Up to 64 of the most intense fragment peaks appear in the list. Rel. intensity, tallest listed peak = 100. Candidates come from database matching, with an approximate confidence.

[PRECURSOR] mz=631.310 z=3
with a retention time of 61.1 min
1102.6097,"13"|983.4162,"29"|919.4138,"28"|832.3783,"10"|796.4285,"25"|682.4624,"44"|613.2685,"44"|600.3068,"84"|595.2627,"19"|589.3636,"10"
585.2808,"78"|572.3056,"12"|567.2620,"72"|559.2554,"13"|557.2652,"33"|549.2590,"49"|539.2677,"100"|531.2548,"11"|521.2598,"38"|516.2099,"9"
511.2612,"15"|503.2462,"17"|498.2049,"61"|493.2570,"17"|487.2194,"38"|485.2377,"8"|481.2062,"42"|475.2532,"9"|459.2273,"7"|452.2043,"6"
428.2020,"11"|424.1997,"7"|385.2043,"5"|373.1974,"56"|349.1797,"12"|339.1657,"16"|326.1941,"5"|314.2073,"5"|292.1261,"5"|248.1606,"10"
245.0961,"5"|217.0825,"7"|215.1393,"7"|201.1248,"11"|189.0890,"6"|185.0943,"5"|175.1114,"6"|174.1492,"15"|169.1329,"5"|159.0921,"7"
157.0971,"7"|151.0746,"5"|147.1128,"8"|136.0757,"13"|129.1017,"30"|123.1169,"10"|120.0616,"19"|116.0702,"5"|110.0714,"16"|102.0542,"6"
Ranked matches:
#1 M(+15.99)PELIPVLSESMWDTK: possible
#2 MP(+15.99)ELIPVLSESMWDTK: possible
The site of the modification is ambiguous.
Matched peaks for the first candidate:
- 147.1128: y1
- 248.1606: y2
- 983.4162: y8
- 245.0961: b2
- 487.2194: b4
- 600.3068: b5
- 796.4285: b7
- 129.1017: y1-H2O
- 116.0702: y2-NH3^2
- 531.2548: y4-H2O
- 459.2273: a4
- 102.0542: imm. E
- 159.0921: imm. W

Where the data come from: The digest was prepared with trypsin.